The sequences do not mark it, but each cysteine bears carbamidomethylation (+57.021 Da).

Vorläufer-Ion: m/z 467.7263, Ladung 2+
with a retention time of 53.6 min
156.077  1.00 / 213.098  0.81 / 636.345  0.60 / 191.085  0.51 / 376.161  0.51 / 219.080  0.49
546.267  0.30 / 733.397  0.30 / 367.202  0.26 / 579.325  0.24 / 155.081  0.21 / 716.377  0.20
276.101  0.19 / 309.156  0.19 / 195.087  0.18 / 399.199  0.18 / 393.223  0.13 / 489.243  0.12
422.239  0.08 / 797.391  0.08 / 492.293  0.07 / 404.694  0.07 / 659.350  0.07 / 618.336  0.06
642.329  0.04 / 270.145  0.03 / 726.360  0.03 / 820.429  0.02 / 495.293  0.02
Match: M(+15.99)AGLGLYGH (99%)
Elemental formula: C41H63N11O12S
Precursor error: +0.2 ppm
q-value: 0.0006
Observed mass: 933.438 Da
Cleavage: one end was not made by the enzyme
Residues the ladder does not order: M1-A2
Interpreted peaks: 156.077 is y1 | 213.098 is y2 | 376.161 is y3 | 489.243 is y4 | 546.267 is y5 | 659.350 is y6 | 716.377 is y7 | 219.080 is b2 | 276.101 is b3 | 195.087 is y2-H2O | 155.081 is b2-CH4SO | 495.293 is b6-CH4SO | 191.085 is a2

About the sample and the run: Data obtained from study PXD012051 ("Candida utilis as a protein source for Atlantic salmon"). The sample was prepared from Salmo salar. Recorded for this sample: material: blood plasma. The proteins underwent trypsin digestion. Instrument: Q Exactive.